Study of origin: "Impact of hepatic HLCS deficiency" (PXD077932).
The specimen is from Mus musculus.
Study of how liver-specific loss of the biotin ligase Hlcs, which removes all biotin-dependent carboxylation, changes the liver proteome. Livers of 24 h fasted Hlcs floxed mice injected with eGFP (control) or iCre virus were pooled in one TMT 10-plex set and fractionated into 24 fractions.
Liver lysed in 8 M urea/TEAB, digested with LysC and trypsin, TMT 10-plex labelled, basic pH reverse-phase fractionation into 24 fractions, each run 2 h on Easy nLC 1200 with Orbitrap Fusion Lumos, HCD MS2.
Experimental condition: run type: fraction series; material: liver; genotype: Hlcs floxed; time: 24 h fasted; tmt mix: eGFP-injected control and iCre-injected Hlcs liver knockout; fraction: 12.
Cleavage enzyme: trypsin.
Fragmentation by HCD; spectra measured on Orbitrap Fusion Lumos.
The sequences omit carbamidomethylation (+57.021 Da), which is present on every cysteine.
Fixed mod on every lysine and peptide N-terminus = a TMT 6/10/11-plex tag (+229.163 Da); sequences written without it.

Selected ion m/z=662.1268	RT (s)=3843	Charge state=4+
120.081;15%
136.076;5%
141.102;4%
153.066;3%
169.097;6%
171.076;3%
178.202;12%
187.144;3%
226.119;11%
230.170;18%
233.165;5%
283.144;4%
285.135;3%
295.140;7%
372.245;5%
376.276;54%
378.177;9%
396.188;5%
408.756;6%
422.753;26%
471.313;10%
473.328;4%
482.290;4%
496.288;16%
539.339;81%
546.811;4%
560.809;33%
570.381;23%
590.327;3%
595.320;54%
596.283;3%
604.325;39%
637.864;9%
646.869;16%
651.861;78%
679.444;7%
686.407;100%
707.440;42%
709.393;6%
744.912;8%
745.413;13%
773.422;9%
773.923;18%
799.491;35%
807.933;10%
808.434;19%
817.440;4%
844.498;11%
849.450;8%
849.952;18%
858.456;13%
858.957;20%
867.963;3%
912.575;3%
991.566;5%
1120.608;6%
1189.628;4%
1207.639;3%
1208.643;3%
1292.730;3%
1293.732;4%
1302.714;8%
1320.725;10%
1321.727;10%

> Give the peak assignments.
m/z 120.081: immonium F
m/z 136.076: immonium Y
m/z 141.102: PA-CO internal
m/z 169.097: PA internal
m/z 226.119: PAG internal
m/z 230.170: tag ion
m/z 285.135: HF internal
m/z 372.245: b2
m/z 376.276: y1
m/z 422.753: b6++
m/z 471.313: b3
m/z 496.288: b7++
m/z 539.339: y2
m/z 560.809: b8++
m/z 570.381: b4
m/z 595.320: b9-H2O++
m/z 604.325: b9++
m/z 651.861: b10-H2O++
m/z 679.444: a5
m/z 686.407: y3
m/z 707.440: b5
m/z 709.393: b11++
m/z 744.912: b12++
m/z 745.413: b12++ 13C
m/z 773.422: b13++
m/z 799.491: y4
m/z 807.933: b14-H2O++
m/z 808.434: b14-H2O++ 13C
m/z 844.498: b6
m/z 858.456: b15-H2O++
m/z 858.957: b15-H2O++ 13C
m/z 912.575: y5
m/z 991.566: b7
m/z 1120.608: b8
m/z 1189.628: b9-H2O
m/z 1207.639: b9
m/z 1208.643: b9 13C
m/z 1292.730: a10
m/z 1293.732: a10 13C
m/z 1302.714: b10-H2O
m/z 1320.725: b10
m/z 1321.727: b10 13C

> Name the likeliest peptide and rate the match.
AAVVHHFESLPAGSTLIFYK (0.99)

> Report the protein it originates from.
Torsin-1A-interacting protein 2 (Tor1aip2, Q8BYU6), residues 393 to 412.